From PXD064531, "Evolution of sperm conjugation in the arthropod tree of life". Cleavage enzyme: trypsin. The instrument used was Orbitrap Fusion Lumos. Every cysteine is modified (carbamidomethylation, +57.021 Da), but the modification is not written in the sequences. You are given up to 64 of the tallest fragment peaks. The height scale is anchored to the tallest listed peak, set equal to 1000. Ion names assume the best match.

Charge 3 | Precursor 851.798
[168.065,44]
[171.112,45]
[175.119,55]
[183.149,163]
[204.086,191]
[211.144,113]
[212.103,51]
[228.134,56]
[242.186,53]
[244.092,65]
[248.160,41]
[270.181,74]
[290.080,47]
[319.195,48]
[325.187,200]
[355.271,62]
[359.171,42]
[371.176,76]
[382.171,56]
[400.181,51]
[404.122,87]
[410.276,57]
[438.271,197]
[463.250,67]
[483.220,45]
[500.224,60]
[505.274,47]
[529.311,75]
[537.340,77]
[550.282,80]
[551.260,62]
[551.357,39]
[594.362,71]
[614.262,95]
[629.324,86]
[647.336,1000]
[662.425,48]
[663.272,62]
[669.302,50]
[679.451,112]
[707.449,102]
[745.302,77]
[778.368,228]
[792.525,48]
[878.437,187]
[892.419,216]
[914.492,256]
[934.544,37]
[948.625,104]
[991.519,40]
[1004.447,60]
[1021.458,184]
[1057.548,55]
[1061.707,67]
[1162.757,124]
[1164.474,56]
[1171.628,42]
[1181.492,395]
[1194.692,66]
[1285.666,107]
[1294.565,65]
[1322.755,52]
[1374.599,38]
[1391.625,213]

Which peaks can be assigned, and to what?
y2 at 248.160 | y3 at 319.195 | y5 at 463.250 | y6 at 550.282 | y7 at 647.336 | y8 at 778.368 | y9 at 892.419 | y10 at 1021.458 | y11 at 1181.492 | y12 at 1294.565 | y13 at 1391.625 | b2 at 242.186 | b3 at 355.271 | b6 at 679.451 | b7 at 792.525 | b9 at 948.625 | b10 at 1061.707 | b11 at 1162.757 | y7-18 at 629.324 | y11-17 at 1164.474 | y13-17 at 1374.599 | b6-17 at 662.425 | GL internal at 171.112 | LP-28 internal at 183.149 | LP internal at 211.144 | IN internal at 228.134 | EN internal at 244.092 | IVG internal at 270.181 | CE internal at 290.080 | PIN internal at 325.187 | PLC internal at 371.176 | PSGSA internal at 400.181 | CEN internal at 404.122 | LPIN internal at 438.271 | PINIV internal at 537.340 | PINIVG internal at 594.362 | PLCEN internal at 614.262 | PLCENM internal at 745.302

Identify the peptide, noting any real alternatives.
LKLPINIVGLTPLCENMPSGSATK 0.99

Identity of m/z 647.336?
For m/z 647.336, the assignment is y7: the last 7 residues (PSGSATK), charge 1+.

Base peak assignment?
m/z 647.336: y7, the last 7 residues (PSGSATK), charge 1+.

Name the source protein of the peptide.
Cytosol aminopeptidase (g.16878, A0A1B6FFC7, Cuerna arida), residues 333 to 356.